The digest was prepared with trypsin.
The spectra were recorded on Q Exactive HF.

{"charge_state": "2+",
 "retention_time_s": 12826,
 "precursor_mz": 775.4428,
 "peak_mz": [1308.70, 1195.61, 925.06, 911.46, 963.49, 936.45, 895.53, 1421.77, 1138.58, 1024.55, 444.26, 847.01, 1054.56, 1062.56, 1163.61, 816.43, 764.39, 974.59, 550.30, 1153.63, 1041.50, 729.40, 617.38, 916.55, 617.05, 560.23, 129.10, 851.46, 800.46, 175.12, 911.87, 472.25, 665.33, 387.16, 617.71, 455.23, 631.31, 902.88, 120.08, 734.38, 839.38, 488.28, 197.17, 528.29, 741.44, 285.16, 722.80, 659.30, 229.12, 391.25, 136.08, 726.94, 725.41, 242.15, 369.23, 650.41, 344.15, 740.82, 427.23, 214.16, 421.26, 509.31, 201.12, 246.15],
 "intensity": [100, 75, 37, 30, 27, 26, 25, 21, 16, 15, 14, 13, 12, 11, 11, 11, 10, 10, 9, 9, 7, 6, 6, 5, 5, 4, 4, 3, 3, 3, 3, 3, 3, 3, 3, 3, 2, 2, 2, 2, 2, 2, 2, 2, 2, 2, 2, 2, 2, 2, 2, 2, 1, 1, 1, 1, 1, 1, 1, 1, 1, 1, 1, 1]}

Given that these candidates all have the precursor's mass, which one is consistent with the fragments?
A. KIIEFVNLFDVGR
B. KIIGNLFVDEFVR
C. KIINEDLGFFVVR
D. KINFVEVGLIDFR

Answer: B
Counting the matched b and y ions gives 4 for A, 11 for B, 4 for C and 5 for D.

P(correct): 99%
Annotation: 120.08 = immonium F, 175.12 = y1, 285.16 = internal IGN, 344.15 = internal VDE, 421.26 = y3, 509.31 = b5-NH3, 550.30 = y4, 665.33 = y5, 764.39 = y6, 911.46 = y7, 1024.55 = y8, 1138.58 = y9, 1195.61 = y10, 1308.70 = y11, 1421.77 = y12
Probable second peptide in the scan: QLFTVFSGIDPTAR (2+, m/z 776.41): 242.15 = b2, 444.26 = y4, 816.43 = y8, 963.49 = y9, 1062.56 = y10, 1163.61 = y11